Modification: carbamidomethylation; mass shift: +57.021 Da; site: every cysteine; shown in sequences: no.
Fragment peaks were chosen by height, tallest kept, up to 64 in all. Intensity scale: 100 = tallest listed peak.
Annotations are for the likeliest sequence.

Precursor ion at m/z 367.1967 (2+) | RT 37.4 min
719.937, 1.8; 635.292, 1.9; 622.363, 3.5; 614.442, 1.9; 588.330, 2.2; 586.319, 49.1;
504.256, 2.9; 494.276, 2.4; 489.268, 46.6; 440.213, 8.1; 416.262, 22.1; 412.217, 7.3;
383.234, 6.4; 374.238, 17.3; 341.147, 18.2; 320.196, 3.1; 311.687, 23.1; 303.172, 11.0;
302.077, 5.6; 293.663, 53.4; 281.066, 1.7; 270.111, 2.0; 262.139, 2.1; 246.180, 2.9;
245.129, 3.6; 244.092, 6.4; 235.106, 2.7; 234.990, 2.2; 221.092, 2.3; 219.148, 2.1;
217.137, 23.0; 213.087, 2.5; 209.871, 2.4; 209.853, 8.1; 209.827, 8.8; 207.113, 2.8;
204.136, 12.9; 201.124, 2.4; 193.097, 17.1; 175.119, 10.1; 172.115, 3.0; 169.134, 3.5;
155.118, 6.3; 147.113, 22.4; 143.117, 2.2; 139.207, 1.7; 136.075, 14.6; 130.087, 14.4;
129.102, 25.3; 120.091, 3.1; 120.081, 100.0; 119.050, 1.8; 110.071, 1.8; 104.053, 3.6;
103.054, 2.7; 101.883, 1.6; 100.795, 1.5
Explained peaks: 120.08 (imm F) | 129.10 (y(1)-18) | 130.09 (y(1)-17) | 147.11 (y(1)) | 213.09 (PD internal) | 217.14 (a(2)) | 244.09 (DGA internal) | 245.13 (b(2)) | 246.18 (y(2)) | 293.66 (y(6)^2) | 341.15 (PDGA internal) | 374.24 (y(4)) | 440.21 (PDGAV internal) | 489.27 (y(5)) | 586.32 (y(6))
Leading candidate: FPDGAVK
Certainty: almost certain, 98%
Next best: -
Modified residues: none
Theoretical neutral mass: 732.3806 Da
Share of listed intensity explained: 64%
Backbone bonds with an ion: 5 of 6
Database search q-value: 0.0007
Protein's organism: Liquorilactobacillus hordei
Observed mass: 732.379 Da

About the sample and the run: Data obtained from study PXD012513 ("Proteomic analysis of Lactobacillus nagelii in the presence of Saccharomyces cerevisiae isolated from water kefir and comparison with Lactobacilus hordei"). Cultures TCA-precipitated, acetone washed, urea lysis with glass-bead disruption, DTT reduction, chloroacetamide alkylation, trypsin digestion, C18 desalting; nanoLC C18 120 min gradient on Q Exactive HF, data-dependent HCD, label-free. Recorded for this sample: organism: Liquorilactobacillus hordei; strain: TMW 1.1822; material: whole culture cells; treatment: none (single culture); time: 10 hour; medium: water kefir medium. The digesting enzyme was trypsin. Instrument = Q Exactive HF; fragmentation = HCD.